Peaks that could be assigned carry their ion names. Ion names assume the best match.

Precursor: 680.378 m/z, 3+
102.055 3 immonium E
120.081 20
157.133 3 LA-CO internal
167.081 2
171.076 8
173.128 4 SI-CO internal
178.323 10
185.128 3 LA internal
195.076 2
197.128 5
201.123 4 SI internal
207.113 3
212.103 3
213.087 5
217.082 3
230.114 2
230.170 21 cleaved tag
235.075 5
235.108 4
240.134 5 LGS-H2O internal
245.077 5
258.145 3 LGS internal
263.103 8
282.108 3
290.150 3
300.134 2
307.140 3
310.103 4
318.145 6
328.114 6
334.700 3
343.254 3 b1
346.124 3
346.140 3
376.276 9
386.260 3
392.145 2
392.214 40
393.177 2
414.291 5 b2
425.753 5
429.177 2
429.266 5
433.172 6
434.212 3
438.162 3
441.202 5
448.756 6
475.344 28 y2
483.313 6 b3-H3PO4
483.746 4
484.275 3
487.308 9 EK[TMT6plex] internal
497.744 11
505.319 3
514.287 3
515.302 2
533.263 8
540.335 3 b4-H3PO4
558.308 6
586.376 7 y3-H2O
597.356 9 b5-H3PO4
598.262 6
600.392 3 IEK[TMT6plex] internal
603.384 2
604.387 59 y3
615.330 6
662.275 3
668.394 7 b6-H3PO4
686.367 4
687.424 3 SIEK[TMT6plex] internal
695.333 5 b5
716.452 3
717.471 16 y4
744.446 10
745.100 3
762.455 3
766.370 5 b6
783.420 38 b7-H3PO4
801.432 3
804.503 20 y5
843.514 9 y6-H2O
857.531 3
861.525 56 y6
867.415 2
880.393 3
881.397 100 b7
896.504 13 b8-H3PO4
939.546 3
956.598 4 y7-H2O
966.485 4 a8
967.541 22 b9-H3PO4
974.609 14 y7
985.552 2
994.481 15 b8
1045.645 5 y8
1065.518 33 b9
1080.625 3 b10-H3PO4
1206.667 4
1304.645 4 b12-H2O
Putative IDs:
1. [TMT6plex]-LAS[Phospho]GGADLALGSIEK[TMT6plex]V - 99%
Chemical formula: C81[13C]8H154N19[15N]2O30P
Theoretical neutral mass: 2038.1117 Da
Share of listed intensity explained: 64%
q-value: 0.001
Organism: Mus musculus
Observed mass: 2038.112 Da
Specificity: one end was not made by the enzyme
Stretches of unproven order: S3-G5, K15-V16

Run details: Sample species: Mus musculus. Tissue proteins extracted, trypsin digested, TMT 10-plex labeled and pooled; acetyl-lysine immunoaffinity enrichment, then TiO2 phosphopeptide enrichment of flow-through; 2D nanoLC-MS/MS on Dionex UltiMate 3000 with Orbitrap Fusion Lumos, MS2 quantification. The sample: strain: C57BL/6J; material: quadriceps muscle; extract: TiO2 phosphopeptide enrichment (acetyl-lysine flow-through); sex: male; mixed groups: young, aged, aged + Corylin, pooled reference. Protein digestion was performed with trypsin. Which instrument? Orbitrap Fusion Lumos.